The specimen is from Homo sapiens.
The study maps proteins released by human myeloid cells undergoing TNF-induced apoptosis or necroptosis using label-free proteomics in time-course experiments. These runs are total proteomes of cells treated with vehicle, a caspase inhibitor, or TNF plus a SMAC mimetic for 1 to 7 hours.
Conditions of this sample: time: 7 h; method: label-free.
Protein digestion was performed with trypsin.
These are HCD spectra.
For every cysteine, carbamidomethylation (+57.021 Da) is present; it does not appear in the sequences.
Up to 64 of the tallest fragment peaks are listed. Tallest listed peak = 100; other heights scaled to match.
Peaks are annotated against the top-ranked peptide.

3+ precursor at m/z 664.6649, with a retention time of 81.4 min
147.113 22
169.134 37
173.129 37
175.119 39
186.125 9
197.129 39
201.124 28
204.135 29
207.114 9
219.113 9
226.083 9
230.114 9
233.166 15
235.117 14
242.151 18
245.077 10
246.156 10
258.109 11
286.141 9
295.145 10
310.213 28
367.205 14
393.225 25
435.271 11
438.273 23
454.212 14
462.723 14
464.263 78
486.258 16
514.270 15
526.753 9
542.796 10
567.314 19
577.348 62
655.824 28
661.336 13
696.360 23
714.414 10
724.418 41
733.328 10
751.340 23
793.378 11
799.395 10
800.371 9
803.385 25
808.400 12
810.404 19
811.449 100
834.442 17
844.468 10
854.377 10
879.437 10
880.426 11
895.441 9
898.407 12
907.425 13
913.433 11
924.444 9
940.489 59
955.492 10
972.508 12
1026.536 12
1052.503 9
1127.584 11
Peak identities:
- 175.119: y1
- 246.156: y2
- 393.225: y3
- 464.263: y4
- 577.348: y5
- 724.418: y6
- 811.449: y7
- 940.489: y8
- 197.129: b2
- 310.213: b3
- 438.273: b4
- 567.314: b5
- 696.360: b6
- 810.404: b7
- 924.444: b8
- 1052.503: b9
- 793.378: b7-NH3
- 907.425: b8-NH3
- 169.134: a2
- 219.113: int AF
- 230.114: int QE-CO
- 242.151: int LQ
- 258.109: int QE
Proposed sequence: PVLQEENNQESFIAFAR (confidence 99%)
Mods: none
Formula: C88H134N24O29
Explained intensity: 54%
From protein: Elongation factor-like GTPase 1 (EFL1, Q7Z2Z2)
Taxon: Homo sapiens
Observed mass: 1990.973 Da
Stretches of unproven order: P1-V2